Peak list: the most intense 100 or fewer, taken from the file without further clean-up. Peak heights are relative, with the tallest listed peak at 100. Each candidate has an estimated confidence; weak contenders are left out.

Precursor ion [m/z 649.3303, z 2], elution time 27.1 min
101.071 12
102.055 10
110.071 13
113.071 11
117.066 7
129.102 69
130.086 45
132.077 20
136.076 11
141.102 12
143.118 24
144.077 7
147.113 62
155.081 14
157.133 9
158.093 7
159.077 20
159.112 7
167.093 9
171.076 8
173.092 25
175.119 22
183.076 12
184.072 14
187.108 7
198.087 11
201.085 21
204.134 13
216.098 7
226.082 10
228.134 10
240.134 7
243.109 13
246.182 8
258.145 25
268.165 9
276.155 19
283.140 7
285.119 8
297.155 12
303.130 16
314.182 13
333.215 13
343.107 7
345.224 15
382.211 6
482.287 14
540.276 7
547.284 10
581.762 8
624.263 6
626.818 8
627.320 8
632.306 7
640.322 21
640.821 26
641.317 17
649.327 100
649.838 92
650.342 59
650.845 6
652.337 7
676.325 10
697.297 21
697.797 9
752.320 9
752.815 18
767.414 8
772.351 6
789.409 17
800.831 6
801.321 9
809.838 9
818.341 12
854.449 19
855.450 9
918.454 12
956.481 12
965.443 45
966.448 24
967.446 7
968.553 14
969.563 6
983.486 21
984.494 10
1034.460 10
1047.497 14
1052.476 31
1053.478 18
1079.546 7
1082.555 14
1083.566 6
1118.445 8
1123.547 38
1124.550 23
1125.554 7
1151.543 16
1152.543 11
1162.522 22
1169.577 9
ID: QSVESD[+57.0215]IHGLR
Assignment confidence: favoured, 70%
Measured neutral mass: 1296.646 Da
Peak annotations:
649.327  precursor 2+
1123.547  b10
640.821  precursor-NH3 2+
1124.550  b10 M+1
175.119  y1
640.322  precursor-H2O 2+
983.486  y8
854.449  y7
345.224  y3
1082.555  y9
482.287  y4
110.071  Imm-H
297.155  b3-H2O
101.071  a1
198.087  b2-H2O
102.055  Imm-E
984.494  y8 M+1
855.450  y7 M+1
1169.577  y10
767.414  y6
158.093  y1-NH3
216.098  b2
1125.554  b10 M+2
1083.566  y9 M+1

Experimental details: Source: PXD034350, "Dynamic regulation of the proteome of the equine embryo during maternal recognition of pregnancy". Sample: Equus caballus. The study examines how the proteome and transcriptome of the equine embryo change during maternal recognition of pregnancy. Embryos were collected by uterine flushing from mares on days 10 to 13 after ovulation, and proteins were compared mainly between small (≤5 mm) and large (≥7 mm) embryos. Sample conditions: material: embryo (conceptus). Digest: trypsin. The peptide ions were fragmented by HCD; the mass spectrometer was Q Exactive HF.